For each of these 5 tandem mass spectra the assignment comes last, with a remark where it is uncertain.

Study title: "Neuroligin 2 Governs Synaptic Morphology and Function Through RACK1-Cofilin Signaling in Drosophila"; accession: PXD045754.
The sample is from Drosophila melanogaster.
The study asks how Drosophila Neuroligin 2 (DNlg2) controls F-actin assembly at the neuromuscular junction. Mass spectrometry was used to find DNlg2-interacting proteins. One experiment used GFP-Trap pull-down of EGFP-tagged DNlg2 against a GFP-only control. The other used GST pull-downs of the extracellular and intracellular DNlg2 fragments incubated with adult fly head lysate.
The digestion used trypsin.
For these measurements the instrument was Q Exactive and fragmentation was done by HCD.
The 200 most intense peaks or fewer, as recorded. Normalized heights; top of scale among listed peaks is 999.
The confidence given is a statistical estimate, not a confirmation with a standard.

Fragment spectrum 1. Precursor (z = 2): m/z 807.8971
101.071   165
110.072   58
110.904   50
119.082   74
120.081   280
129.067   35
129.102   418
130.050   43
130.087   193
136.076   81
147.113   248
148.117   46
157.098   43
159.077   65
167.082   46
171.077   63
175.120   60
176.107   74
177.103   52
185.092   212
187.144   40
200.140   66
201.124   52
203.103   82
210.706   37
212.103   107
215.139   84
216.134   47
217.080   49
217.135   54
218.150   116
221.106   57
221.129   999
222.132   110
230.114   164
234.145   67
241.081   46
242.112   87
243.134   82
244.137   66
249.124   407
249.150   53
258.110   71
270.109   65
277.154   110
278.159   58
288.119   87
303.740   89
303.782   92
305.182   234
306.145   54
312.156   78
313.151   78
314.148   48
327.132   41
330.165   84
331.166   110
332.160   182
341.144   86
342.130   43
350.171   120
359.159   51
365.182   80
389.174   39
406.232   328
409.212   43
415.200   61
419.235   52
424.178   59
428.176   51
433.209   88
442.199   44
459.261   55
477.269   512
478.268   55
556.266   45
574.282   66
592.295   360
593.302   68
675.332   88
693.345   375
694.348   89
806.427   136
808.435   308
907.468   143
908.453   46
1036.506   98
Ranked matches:
#1 TFTTQETITN(+0.98)ATSAK (prob. 0.99)
Ion assignments:
147.113,y1+ +K
218.150,y2+ +A
305.182,y3+ +S
406.232,y4+ +T
477.269,y5+ +A
592.295,y6+ +N(+0.98)
693.345,y7+ +T
907.468,y9+ +TI
1036.506,y10+ +E
249.124,b2+ +TF
350.171,b3+ +T
129.102,y1-H2O+
130.087,y1-NH3+
200.140,y2-H2O+
201.124,y2-NH3+
459.261,y5-H2O+
574.282,y6-H2O+
675.332,y7-H2O+
332.160,b3-H2O+
433.209,b4-H2O+
221.129,a2+
159.077,internal SA
185.092,internal TT-H2O
187.144,internal TI-CO
203.103,internal TT
212.103,internal TQ-H2O
215.139,internal TI
217.080,internal TN(+0.98)
230.114,internal TQ
258.110,internal QE
270.109,internal TN(+0.98)A-H2O
288.119,internal TN(+0.98)A
312.156,internal ITN(+0.98)-H2O
330.165,internal ITN(+0.98)
341.144,internal TQE-H2O
359.159,internal TQE
101.071,imm(Q)
120.081,imm(F)
148.117,y1+ isotope
222.132,a2+ isotope
478.268,y5+ isotope
593.302,y6+ isotope
694.348,y7+ isotope

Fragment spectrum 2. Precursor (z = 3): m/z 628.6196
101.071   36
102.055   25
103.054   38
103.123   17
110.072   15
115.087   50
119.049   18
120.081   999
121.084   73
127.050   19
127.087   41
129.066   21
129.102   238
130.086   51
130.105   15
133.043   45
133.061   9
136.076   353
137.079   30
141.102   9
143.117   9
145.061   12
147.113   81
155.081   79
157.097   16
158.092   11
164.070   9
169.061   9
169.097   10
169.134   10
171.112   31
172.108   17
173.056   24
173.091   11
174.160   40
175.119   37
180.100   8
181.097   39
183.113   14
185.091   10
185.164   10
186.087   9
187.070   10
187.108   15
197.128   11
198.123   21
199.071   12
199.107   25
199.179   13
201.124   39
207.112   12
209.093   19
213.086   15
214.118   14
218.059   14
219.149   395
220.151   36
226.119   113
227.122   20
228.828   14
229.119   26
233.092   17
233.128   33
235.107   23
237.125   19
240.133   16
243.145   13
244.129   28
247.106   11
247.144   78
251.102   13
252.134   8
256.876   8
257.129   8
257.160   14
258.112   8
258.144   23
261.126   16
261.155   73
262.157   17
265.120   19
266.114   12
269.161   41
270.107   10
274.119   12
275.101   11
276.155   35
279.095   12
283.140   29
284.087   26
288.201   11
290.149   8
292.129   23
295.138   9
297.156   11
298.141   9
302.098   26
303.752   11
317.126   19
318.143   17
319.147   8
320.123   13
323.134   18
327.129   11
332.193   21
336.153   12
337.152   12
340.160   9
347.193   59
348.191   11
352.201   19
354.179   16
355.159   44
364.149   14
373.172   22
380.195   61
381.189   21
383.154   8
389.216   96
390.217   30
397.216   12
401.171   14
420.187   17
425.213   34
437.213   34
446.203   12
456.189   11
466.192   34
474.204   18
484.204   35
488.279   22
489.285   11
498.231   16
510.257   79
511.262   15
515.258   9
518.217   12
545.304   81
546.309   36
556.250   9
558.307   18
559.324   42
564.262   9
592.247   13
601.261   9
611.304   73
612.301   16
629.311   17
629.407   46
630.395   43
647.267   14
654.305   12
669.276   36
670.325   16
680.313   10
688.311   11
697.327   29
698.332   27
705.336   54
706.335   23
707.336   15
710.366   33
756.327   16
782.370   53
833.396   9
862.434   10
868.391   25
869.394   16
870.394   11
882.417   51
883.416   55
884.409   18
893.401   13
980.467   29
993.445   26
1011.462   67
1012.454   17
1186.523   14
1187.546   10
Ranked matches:
#1 N(+0.98)GFPGPQGPYYC(+57.02)GVGANK (prob. 0.95)
Ion assignments:
147.113,y1+ +K
261.155,y2+ +N
332.193,y3+ +A
389.216,y4+ +G
488.279,y5+ +V
545.304,y6+ +G
705.336,y7+ +C(+57.02)
868.391,y8+ +Y
173.056,b2+ +N(+0.98)G
320.123,b3+ +F
474.204,b5+ +PG
756.327,b8+ +PQG
129.102,y1-H2O+
130.086,y1-NH3+
243.145,y2-H2O+
244.129,y2-NH3+
688.311,y7-NH3+
556.250,y10-NH3++
456.189,b5-H2O+
145.061,a2+
292.129,a3+
446.203,a5+
214.118,internal GVG
252.134,internal PGP
283.140,internal GPQ
317.126,internal C(+57.02)GV
318.143,internal GPY
340.160,internal GPQG
380.195,internal PGPQ
437.213,internal PGPQG
101.071,imm(Q)
120.081,imm(F)
133.043,imm(C(cam))
136.076,imm(Y)
121.084,imm(F) isotope
130.105,y1-H2O+ isotope
137.079,imm(Y) isotope
262.157,y2+ isotope
319.147,internal GPY isotope
390.217,y4+ isotope
489.285,y5+ isotope
546.309,y6+ isotope
706.335,y7+ isotope
707.336,y7+ 2nd isotope
869.394,y8+ isotope
870.394,y8+ 2nd isotope

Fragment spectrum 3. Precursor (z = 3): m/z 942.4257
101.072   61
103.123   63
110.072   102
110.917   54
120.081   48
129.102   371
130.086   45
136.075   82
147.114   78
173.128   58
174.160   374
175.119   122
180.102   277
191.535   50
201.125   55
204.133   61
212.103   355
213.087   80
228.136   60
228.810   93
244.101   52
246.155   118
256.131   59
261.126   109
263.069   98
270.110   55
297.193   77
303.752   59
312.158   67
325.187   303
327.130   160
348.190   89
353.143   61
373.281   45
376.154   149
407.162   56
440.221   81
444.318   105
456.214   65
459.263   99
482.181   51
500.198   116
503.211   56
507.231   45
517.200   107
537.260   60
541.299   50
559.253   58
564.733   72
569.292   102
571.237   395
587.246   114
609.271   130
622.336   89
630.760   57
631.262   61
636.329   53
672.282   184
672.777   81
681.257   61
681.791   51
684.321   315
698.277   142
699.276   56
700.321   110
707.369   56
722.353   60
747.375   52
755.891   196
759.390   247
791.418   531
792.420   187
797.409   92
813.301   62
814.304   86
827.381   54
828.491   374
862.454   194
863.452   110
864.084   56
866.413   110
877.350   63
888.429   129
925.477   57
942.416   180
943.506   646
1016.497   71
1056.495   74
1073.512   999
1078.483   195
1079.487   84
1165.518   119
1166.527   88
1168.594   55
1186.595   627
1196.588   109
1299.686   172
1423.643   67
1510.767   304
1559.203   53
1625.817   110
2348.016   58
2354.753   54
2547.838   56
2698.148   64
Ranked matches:
#1 N(+0.98)NHHGHNGYLNTVTVSPDGSLC(+57.02)TSGGK isolated at M+1 (prob. 0.45)
#2 NN(+0.98)HHGHNGYLNTVTVSPDGSLC(+57.02)TSGGK isolated at M+1 (prob. 0.20)
#3 NNHHGHN(+0.98)GYLNTVTVSPDGSLC(+57.02)TSGGK isolated at M+1 (prob. 0.15)
#4 something unlisted (prob. 0.20)
Ion assignments for the first candidate:
147.114,y1+ +K
204.133,y2+ +G
348.190,y4+ +SG
609.271,y6+ +C(+57.02)T
722.353,y7+ +L
866.413,y9+ +GS
1078.483,y11+ +PD
1165.518,y12+ +S
698.277,b6+
129.102,y1-H2O+
130.086,y1-NH3+
888.429,y18-NH3++
681.257,b6-NH3+
564.733,b10-NH3++
672.282,b12-NH3++
110.072,imm(H)
136.075,imm(Y)
672.777,b12-NH3++ isotope
699.276,b6+ isotope
1079.487,y11+ isotope
1166.527,y12+ isotope

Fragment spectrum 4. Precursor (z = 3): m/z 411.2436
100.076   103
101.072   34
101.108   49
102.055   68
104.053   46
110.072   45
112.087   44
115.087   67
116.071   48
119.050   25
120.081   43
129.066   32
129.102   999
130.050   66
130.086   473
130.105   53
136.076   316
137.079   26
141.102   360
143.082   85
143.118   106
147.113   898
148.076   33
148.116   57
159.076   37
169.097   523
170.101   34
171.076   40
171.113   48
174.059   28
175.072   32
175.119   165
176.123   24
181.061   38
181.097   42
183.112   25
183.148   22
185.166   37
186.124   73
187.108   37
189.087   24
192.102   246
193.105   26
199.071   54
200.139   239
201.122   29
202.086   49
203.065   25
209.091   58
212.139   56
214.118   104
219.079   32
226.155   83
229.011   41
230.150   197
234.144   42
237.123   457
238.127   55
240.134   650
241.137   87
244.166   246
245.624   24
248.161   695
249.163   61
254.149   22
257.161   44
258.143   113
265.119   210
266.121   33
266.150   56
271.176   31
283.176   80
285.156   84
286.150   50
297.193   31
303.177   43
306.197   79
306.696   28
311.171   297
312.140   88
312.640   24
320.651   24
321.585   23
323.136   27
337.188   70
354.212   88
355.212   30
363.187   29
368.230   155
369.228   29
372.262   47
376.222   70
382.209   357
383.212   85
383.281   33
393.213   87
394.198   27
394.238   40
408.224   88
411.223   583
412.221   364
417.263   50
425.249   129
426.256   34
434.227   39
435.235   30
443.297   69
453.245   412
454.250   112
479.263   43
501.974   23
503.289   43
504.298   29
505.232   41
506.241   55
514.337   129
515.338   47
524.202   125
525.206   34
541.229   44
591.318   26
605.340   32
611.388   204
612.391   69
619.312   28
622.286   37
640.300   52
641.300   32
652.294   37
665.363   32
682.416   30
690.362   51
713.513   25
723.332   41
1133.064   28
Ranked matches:
#1 PAAAAAPAPAAKPK (prob. 0.99)
Ion assignments:
147.113,y1+ +K
244.166,y2+ +P
372.262,y3+ +K
443.297,y4+ +A
514.337,y5+ +A
611.388,y6+ +P
306.197,y6++
682.416,y7+ +A
355.212,y12+++
169.097,b2+ +PA
240.134,b3+ +A
311.171,b4+ +A
382.209,b5+ +A
453.245,b6+ +A
129.102,y1-H2O+
130.086,y1-NH3+
226.155,y2-H2O+
141.102,a2+
212.139,a3+
283.176,a4+
354.212,a5+
425.249,a6+
214.118,internal AAA
266.150,internal PAP
271.176,internal AAK
285.156,internal AAAA
297.193,internal AKP
337.188,internal APAP
368.230,internal PAAK
408.224,internal PAPAA
101.108,imm(K)
130.105,y1-H2O+ isotope
148.116,y1+ isotope
170.101,b2+ isotope
241.137,b3+ isotope
306.696,y6++ isotope
383.212,b5+ isotope
426.256,a6+ isotope
454.250,b6+ isotope
515.338,y5+ isotope
612.391,y6+ isotope

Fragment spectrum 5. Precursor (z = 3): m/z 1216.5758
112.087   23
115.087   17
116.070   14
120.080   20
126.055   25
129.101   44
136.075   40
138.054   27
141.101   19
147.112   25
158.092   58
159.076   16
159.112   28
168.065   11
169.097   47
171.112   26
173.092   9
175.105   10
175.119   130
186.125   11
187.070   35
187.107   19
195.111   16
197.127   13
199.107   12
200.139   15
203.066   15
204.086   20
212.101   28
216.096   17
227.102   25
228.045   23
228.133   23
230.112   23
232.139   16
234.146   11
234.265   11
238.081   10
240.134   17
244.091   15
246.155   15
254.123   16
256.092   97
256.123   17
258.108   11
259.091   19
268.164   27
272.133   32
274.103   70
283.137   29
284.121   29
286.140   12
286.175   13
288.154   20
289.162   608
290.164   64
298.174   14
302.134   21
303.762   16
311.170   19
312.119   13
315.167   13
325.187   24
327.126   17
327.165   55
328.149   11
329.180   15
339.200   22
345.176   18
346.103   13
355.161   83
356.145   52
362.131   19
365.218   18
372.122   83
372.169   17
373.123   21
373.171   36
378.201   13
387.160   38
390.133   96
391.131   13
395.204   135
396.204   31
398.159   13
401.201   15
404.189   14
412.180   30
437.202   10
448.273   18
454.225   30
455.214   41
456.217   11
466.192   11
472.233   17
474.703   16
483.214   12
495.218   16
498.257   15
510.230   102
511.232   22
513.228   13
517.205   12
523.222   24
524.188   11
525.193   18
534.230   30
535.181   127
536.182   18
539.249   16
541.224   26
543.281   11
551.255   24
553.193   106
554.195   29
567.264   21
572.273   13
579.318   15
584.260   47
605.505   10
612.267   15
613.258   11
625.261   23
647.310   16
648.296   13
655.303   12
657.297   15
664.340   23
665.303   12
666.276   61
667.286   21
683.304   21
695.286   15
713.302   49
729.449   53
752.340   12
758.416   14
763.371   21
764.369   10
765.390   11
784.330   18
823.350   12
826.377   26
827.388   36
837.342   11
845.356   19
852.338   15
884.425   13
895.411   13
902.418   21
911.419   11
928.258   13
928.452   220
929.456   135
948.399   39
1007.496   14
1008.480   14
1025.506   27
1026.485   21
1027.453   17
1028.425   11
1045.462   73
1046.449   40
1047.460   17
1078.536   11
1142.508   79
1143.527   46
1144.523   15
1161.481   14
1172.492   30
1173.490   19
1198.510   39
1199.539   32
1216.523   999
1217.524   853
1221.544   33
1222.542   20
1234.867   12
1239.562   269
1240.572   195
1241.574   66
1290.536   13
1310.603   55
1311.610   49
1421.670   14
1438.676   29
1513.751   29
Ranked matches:
#1 ADSVVAGTPANEEAAPEEVEEIKAPPPPPEDDGYR isolated at M+1 (prob. 0.85)
#2 something unlisted (prob. 0.15)
Ion assignments:
175.119,y1+ +R
395.204,y3+ +GY
510.230,y4+ +D
625.261,y5+ +D
948.399,y8+ +PPE
474.703,y8++
1045.462,y9+ +P
523.222,y9++
1142.508,y10+ +P
1239.562,y11+ +P
1310.603,y12+ +A
1438.676,y13+ +K
187.070,b2+ +AD
274.103,b3+ +S
373.171,b4+ +V
472.233,b5+ +V
543.281,b6+ +A
158.092,y1-NH3+
466.192,y8-NH3++
1027.453,y9-H2O+
1028.425,y9-NH3+
1221.544,y11-H2O+
1421.670,y13-NH3+
256.092,b3-H2O+
355.161,b4-H2O+
454.225,b5-H2O+
159.076,a2+
345.176,a4+
212.101,internal AGT-H2O
228.133,internal VAG
230.112,internal AGT
240.134,internal AAP
268.164,internal SVV-H2O
283.137,internal PAN
284.121,internal DSV-H2O
286.175,internal SVV
302.134,internal DSV
327.165,internal AGTP
329.180,internal VAGT
356.145,internal PEE
401.201,internal DSVV
412.180,internal PANE
455.214,internal PEEV
541.224,internal PANEE
713.302,internal PEEVEE
112.087,imm(R-NH3)
136.075,imm(Y)
396.204,y3+ isotope
456.217,internal PEEV isotope
511.232,y4+ isotope
1222.542,y11-H2O+ isotope
1240.572,y11+ isotope
1241.574,y11+ 2nd isotope
1311.610,y12+ isotope